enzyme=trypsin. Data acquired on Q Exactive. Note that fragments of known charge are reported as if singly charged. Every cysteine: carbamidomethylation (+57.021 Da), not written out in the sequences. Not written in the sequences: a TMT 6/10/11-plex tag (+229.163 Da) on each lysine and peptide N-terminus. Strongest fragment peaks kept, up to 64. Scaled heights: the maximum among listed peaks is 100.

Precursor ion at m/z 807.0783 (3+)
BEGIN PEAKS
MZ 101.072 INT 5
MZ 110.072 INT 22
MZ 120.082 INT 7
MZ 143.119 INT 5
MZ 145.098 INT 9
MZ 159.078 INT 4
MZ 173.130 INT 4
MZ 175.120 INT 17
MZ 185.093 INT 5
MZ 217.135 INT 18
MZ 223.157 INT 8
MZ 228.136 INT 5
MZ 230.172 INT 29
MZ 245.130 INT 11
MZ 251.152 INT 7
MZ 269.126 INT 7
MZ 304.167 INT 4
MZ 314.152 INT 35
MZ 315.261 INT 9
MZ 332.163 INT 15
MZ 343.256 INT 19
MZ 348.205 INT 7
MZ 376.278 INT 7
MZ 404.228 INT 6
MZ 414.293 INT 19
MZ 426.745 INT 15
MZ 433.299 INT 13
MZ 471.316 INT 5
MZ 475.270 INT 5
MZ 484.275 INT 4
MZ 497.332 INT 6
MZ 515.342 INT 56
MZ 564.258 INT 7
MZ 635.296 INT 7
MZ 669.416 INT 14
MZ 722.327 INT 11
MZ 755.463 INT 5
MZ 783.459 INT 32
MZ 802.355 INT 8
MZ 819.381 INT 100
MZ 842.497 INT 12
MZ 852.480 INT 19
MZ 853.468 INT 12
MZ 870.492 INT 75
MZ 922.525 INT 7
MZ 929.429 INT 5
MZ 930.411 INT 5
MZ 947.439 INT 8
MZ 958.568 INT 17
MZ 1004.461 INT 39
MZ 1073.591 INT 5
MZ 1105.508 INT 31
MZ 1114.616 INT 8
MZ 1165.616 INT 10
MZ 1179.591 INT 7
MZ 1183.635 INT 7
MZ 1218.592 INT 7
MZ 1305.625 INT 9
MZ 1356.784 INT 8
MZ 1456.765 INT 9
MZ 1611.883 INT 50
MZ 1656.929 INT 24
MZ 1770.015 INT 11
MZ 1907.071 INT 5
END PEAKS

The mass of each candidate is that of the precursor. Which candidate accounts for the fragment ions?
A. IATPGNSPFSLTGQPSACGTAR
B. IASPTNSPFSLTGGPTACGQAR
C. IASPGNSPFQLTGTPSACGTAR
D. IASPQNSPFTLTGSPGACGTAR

Final answer: A, IATPGNSPFSLTGQPSACGTAR. b and y ions matched in the spectrum: 18 for A, 3 for B, 8 for C and 6 for D.

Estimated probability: 99%
Peak assignments:
ion	m/z
y8	819.381
b7	870.492
b3	515.342
y10	1004.461
int(SPF-H2O)	314.152
b6	783.459
y11	1105.508
intact tag	230.172
b1	343.256
b2	414.293
b7-H2O	852.480
int(PF-CO)	217.135
y1	175.120
int(SPF)	332.163
b5	669.416
a7	842.497
b7-NH3	853.468
int(PF)	245.130
y7	722.327
y13	1305.625
a1	315.261
b9	1114.616
y8-NH3	802.355
y9	947.439
y6	635.296
int(PGN)	269.126
F immonium	120.082
b10-H2O	1183.635
y5	564.258
y12	1218.592
b3-H2O	497.332
y4	404.228
y9-H2O	929.429
int(SP)	185.093
y9-NH3	930.411
a6	755.463
Q immonium	101.072
int(TG)	159.078